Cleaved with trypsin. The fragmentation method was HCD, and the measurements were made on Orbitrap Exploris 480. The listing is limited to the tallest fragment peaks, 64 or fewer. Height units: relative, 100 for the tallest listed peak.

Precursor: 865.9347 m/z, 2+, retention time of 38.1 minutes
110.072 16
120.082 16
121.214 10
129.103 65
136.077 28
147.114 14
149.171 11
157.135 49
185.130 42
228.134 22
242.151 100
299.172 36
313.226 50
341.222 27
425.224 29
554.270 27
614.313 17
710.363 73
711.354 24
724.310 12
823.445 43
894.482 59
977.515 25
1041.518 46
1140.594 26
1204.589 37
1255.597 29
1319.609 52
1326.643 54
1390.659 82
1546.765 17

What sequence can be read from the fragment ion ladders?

With m/z 865.9347 and charge 2+, the precursor has a neutral mass of 1729.855 Da.

y ions in order from the C-terminus, measured from water plus a proton (19.018):
y1 147.114: +128.096 = K
y3 425.224: +278.110 = a gap, perhaps D + Y, or F + M
y4 554.270: +129.046 = E
y ion 710.363: +156.093 = a gap, perhaps R, or G + V
y ion 823.445: +113.082 = L/I
y ion 894.482: +71.037 = A
y ion 1041.518: +147.036 = M(+15.99)
y ion 1204.589: +163.071 = Y
y ion 1319.609: +115.020 = D
y ion 1390.659: +71.050 = A
Whole peptide (MH+) minus the last y ion: 340.20 = a gap that this step does not resolve

Reading the b ions from the N-terminus, with a proton (1.007) as the start:
b2 185.130: +184.123 = a gap, perhaps A + L/I
b3 242.151: +57.021 = G
b4 341.222: +99.071 = V

The steps fix {184.123}GVADYM(ox)AL{156.093}E{278.110}K, where a mass stands for residues that they leave open. L = Leu or Ile.

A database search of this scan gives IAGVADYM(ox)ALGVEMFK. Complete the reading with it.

IA accounts for the 184.123 gap (calc. 184.121).
GV accounts for the 156.093 gap (calc. 156.090).
MF accounts for the 278.110 gap (calc. 278.109).
The peptide's calculated mass is 1729.842 Da.

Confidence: 0.99
Explained peaks:
242.15  b(3)+
1390.66  y(12)+
710.36  y(6)+
129.10  y(1)-H2O+
894.48  y(8)+
1326.64  y(12)-CH4SO+
1319.61  y(11)+
313.23  a(4)+
157.14  a(2)+
1041.52  y(9)+
823.45  y(7)+
185.13  b(2)+
1204.59  y(10)+
299.17  AGVA internal
425.22  y(3)+
136.08  imm(Y)
554.27  y(4)+
341.22  b(4)+
977.52  y(9)-CH4SO+
228.13  AGV internal
120.08  imm(F)
147.11  y(1)+